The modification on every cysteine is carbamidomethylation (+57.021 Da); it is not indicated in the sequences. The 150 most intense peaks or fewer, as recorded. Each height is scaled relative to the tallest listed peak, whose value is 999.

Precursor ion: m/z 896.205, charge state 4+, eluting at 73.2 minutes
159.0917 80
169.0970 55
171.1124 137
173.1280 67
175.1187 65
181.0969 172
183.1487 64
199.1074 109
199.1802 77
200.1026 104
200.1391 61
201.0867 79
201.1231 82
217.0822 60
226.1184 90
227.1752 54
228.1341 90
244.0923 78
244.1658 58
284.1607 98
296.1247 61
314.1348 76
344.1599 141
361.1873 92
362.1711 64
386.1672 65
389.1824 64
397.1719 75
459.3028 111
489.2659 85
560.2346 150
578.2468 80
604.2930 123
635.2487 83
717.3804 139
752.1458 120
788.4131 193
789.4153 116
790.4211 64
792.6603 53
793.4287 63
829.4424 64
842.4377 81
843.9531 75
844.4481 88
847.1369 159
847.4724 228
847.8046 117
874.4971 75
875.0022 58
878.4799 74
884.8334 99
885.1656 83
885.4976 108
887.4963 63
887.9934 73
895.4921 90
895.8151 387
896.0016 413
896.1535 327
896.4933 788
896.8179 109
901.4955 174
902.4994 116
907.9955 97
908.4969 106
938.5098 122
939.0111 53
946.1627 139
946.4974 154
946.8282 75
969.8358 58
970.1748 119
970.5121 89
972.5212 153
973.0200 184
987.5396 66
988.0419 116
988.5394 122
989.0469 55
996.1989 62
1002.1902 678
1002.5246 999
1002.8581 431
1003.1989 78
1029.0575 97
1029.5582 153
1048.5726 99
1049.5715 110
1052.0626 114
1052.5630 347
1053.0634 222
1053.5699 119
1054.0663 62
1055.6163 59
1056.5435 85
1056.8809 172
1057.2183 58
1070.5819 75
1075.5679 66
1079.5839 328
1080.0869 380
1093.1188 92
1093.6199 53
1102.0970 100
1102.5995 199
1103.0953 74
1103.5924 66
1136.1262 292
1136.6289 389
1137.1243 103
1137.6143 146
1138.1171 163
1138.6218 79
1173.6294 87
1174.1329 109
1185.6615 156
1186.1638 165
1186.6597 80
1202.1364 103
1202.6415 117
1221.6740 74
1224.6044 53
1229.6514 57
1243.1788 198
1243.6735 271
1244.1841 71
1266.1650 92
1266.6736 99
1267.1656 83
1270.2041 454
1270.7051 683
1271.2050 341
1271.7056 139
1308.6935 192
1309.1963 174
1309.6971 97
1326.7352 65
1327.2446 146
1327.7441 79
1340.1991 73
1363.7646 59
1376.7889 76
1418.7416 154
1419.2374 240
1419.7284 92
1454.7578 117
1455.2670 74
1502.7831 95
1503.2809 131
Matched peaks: 175.1187 = y1 | 459.3028 = y4 | 793.4287 = y13^2 | 843.9531 = y14^2 | 907.9955 = y15^2 | 972.5212 = y16^2 | 1029.0575 = y17^2 | 1079.5839 = y18^2 | 1136.1262 = y19^2 | 1185.6615 = y20^2 | 1243.1788 = y21^2 | 1308.6935 = y22^2 | 1418.7416 = y24^2 | 946.1627 = y24^3 | 969.8358 = y25^3 | 1502.7831 = y26^2 | 1002.1902 = y26^3 | 1056.5435 = y27^3 | 217.0822 = b2 | 314.1348 = b3 | 578.2468 = b5 | 1070.5819 = y18-H2O^2 | 296.1247 = b3-H2O | 397.1719 = b4-H2O | 560.2346 = b5-H2O | 226.1184 = int(PAG) | 344.1599 = int(PTY-H2O) | 362.1711 = int(PTY) | 389.1824 = int(YPAG) | 635.2487 = int(PAGYMD) | 844.4481 = y14^2 iso1 | 908.4969 = y15^2 iso1 | 946.4974 = y24^3 iso1 | 946.8282 = y24^3 iso2 | 970.1748 = y25^3 iso1 | 970.5121 = y25^3 iso2 | 973.0200 = y16^2 iso1 | 1002.5246 = y26^3 iso1 | 1002.8581 = y26^3 iso2 | 1003.1989 = y26^3 iso3 | 1029.5582 = y17^2 iso1 | 1056.8809 = y27^3 iso1 | 1057.2183 = y27^3 iso2 | 1080.0869 = y18^2 iso1 | 1136.6289 = y19^2 iso1 | 1137.1243 = y19^2 iso2 | 1186.1638 = y20^2 iso1 | 1186.6597 = y20^2 iso2 | 1243.6735 = y21^2 iso1 | 1244.1841 = y21^2 iso2 | 1309.1963 = y22^2 iso1 | 1309.6971 = y22^2 iso2 | 1419.2374 = y24^2 iso1 | 1419.7284 = y24^2 iso2 | 1503.2809 = y26^2 iso1
Matches:
- TDPTYPAGYMDVITLEKTGEFFRLVYDVKGR - 99%
Modifications: none | Formula: C164H249N39O49S | Calculated monoisotopic mass: 3580.7912 Da | Backbone bonds with an ion: 18 of 30 | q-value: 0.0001 | Source protein: Small ribosomal subunit protein eS4 (RpS4, P41042) | Position in protein: 78-108 | Organism: Drosophila melanogaster | Order not shown by the fragments: T1-D2, G8-Y9, G19-D27, V28-G30

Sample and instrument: Species: Drosophila melanogaster. Sample conditions: material: ovary; genotype: transgenic Zucchini-TurboID; treatment: bait: Zucchini-TurboID; extract: streptavidin-enriched biotinylated peptides. Cleavage enzyme: trypsin. Mass spectrometer Orbitrap Eclipse, fragmentation HCD.